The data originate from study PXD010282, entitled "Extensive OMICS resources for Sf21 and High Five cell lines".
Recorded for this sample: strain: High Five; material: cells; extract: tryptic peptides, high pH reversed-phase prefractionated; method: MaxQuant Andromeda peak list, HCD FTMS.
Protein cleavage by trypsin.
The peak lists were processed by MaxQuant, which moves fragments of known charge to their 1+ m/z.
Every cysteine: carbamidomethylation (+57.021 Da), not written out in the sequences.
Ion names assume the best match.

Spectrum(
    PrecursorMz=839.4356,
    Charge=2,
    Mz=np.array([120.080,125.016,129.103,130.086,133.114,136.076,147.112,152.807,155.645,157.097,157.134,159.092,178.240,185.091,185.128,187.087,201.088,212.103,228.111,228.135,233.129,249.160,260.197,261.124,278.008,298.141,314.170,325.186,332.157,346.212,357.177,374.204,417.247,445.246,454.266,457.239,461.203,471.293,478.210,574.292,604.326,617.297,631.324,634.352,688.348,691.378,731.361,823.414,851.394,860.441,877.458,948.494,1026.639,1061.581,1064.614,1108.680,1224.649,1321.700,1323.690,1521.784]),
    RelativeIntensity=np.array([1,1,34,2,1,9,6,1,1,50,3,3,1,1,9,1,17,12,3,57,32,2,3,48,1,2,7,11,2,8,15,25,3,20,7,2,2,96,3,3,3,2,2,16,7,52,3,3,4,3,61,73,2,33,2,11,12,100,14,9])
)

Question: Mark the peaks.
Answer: 147.112 = y1 +K, 260.197 = y2 +L, 471.293 = y4 +PN, 634.352 = y5 +Y, 691.378 = y6 +G, 877.458 = y7 +W, 948.494 = y8 +A, 1061.581 = y9 +I, 1224.649 = y10 +Y, 1321.700 = y11 +P, 1521.784 = y13 +AE, 157.097 = b1 +(carb)-I, 228.135 = b2 +A, 357.177 = b3 +E, 617.297 = b5 +PY, 130.086 = y1-NH3, 454.266 = y4-NH3, 129.103 = a1, 157.134 = internal-IA-CO, 185.128 = internal-IA, 201.088 = internal-AE, 212.103 = internal-PN, 233.129 = internal-PY-CO, 261.124 = internal-PY, 298.141 = internal-AEP, 325.186 = internal-PNL, 445.246 = internal-PYIA, 461.203 = internal-AEPY, 478.210 = internal-AWGY, 631.324 = internal-PYIAW, 688.348 = internal-PYIAWG, 136.076 = imm(Y), 159.092 = imm(W)

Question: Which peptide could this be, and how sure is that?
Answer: (carb)-IAEPYIAWGYPNLK - very likely

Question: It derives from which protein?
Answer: 40S ribosomal protein S12 (SFRICE_002296, A0A2H1WRS6, Spodoptera frugiperda), residues 305 to 318; number of other genes with the same peptide: 3.

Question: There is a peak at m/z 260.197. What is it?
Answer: For m/z 260.197, the assignment is y2: the last 2 residues (LK), charge 1+.